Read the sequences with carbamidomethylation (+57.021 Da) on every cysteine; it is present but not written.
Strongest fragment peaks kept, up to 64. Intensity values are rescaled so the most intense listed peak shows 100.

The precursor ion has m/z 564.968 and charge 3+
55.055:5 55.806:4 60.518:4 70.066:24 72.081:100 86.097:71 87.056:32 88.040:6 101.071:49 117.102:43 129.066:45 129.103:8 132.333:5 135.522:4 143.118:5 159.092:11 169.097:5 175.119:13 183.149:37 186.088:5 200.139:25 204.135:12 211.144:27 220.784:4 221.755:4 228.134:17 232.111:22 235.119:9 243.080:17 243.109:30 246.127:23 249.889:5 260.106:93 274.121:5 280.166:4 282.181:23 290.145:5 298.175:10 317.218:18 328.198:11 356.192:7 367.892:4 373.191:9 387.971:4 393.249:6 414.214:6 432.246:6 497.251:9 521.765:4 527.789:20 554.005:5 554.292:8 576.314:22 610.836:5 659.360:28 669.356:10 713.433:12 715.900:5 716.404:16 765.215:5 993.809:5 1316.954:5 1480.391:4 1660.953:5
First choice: GANIWPHVCIIDLGK - 99%
PTMs: only the fixed ones | Formula: C77H121N21O20S | Intensity explained: 66% | Backbone bonds with an ion: 8 of 14 | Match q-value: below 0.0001 | From protein: NAD dependent epimerase/dehydratase (CNAG_02673, J9VN50) | Organism: Cryptococcus neoformans | Precursor neutral mass: 1691.882 Da
Peak identities: 70.066 imm P | 72.081 imm V | 86.097 imm L/I | 87.056 imm N | 88.040 imm D | 101.071 a2 | 129.066 b2 | 129.103 y1-H2O | 159.092 imm W | 186.088 int. AN | 200.139 int. NI-CO | 204.135 y2 | 228.134 int. NI | 232.111 int. VC-CO | 235.119 int. PH | 243.109 b3 | 246.127 int. CI-CO | 260.106 int. VC | 274.121 int. CI | 317.218 y3 | 328.198 a4 | 356.192 b4 | 373.191 int. VCI | 414.214 int. NIW | 432.246 y4 | 527.789 y9++ | 576.314 y10++ | 669.356 y11++

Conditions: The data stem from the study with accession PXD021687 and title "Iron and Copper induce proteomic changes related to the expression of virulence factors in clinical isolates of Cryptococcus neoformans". Taxonomy: Cryptococcus neoformans VNI. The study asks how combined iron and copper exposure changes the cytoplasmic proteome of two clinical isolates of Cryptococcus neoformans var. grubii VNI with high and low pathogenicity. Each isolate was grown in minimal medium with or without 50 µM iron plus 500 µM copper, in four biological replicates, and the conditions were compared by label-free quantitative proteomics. Sample conditions: strain: clinical isolate 2807 (VNI); material: cytoplasmic protein extract of yeast cells; medium: minimal medium. Digestion was done with trypsin. Spectra from Q Exactive HF.